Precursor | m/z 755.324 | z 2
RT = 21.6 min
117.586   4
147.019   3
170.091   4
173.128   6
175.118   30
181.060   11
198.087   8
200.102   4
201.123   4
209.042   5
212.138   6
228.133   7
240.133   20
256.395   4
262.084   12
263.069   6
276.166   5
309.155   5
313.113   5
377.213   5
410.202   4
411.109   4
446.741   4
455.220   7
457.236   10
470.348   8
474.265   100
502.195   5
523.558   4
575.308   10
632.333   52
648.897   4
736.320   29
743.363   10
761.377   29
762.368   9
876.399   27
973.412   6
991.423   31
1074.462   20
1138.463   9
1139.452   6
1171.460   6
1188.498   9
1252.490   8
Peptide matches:
- GSLNM[Oxidation]DDEGTPTTR (almost certain, 99%)
Elemental formula: C58H96N18O27S; Share of listed intensity explained: 73%; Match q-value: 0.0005; Source protein: Putative peptidase (tldD, A0A0K2GAC9); Species: Nitrospira moscoviensis; Order not shown by the fragments: G1-N4
Explained peaks: 474.27 -> y4; 632.33 -> y6; 991.42 -> y9; 175.12 -> y1; 761.38 -> y7; 876.40 -> y8; 240.13 -> b3-H2O; 1074.46 -> y10-CH4SO; 262.08 -> int. NM[Oxidation]; 575.31 -> y5; 457.24 -> y4-NH3; 743.36 -> y7-H2O; 1138.46 -> y10; 228.13 -> int. LN; 455.22 -> b5-CH4SO; 173.13 -> int. SL-CO; 263.07 -> int. M[Oxidation]D; 973.41 -> y9-H2O; 502.20 -> b5-NH3; 276.17 -> y2; 377.21 -> y3; 201.12 -> int. SL

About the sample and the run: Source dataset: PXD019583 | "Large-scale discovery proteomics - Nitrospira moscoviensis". The biological material was derived from Nitrospira moscoviensis. The sample: run type: fraction series; strain: M-1; genome: NZ_CP011801.1; material: cells; medium: NOB mineral salts medium with nitrite; setting: membrane bioreactor, steady state; extract: soluble protein fraction, high pH reversed-phase fractionated; fraction: high pH fraction 1. Protein digestion was performed with trypsin. The peptides were measured on Q Exactive.